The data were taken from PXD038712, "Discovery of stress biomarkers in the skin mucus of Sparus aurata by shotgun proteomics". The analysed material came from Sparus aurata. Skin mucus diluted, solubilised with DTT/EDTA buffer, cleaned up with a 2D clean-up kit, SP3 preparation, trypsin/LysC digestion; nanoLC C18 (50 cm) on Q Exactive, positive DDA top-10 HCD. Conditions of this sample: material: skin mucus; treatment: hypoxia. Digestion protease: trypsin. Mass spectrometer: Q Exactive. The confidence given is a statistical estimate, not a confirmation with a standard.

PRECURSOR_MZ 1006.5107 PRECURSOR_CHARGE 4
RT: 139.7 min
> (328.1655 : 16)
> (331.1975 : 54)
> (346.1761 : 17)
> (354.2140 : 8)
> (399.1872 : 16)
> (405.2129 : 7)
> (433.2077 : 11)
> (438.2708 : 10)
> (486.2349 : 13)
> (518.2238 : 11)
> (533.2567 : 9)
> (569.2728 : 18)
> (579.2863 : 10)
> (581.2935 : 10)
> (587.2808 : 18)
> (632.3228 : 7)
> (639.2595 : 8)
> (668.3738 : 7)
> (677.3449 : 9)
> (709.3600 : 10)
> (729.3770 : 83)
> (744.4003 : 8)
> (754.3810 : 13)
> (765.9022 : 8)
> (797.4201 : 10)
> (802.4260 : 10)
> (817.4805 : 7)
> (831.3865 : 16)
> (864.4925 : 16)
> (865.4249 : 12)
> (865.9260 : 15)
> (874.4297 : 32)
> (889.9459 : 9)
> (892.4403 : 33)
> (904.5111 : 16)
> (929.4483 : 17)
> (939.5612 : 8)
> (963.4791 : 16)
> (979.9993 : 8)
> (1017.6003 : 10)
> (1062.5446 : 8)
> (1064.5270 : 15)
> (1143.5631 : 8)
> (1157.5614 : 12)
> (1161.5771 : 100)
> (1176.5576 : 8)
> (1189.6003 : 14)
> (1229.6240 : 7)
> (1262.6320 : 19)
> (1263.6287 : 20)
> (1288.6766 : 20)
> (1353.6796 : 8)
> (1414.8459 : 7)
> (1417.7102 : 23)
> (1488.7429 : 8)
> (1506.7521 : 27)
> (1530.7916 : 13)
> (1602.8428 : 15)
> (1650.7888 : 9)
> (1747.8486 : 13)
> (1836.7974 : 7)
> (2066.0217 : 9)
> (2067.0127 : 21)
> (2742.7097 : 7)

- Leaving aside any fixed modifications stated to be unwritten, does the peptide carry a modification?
  No, nothing to report.

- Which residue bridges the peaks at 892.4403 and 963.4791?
  The peaks are 71.0388 apart, matching alanine (A) with residue mass 71.0371.

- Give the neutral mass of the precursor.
  With 1.00728 as the proton mass, (m/z − 1.00728) × 4 = 4022.014 Da.

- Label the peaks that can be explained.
  331.1975 is y3 +PSK, 533.2567 is y5 +SD, 632.3228 is y6 +V, 729.3770 is y7 +P, 892.4403 is y8 +Y, 963.4791 is y9 +A, 1064.5270 is y10 +T, 1161.5771 is y11 +P, 581.2935 is y11^2, 1262.6320 is y12 +T, 1506.7521 is y14 +PF, 1650.7888 is y16 +GS, 1747.8486 is y17 +P, 874.4297 is y17^2, 744.4003 is b6, 1189.6003 is b10, 1288.6766 is b11 +V, 1417.7102 is b12 +E, 709.3600 is b12^2, 1530.7916 is b13 +L, 765.9022 is b13^2, 2066.0217 is b18, 1143.5631 is y11-H2O, 1488.7429 is y14-H2O, 865.4249 is y17-H2O^2, 328.1655 is internal-PFT-H2O, 346.1761 is internal-PFT, 399.1872 is internal-PVSD, 433.2077 is internal-SPFT, 486.2349 is internal-PGSPF, 587.2808 is internal-PGSPFT, 865.9260 is y17-H2O^2 isotope, 1263.6287 is y12 isotope, 2067.0127 is b18 isotope

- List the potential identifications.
  FIPRETGPYQVELTYDGVPIPGSPFTPTAYPVSDPSK
Conf.: firm, 99%
Probably mixed in: INPLLPQKPVAGSVPEIDMLSGTITGQLK [z=3] - 438.2708 is b4, 817.4805 is y8, 904.5111 is y9, 1017.6003 is y10, 1414.8459 is b14, 1602.8428 is y15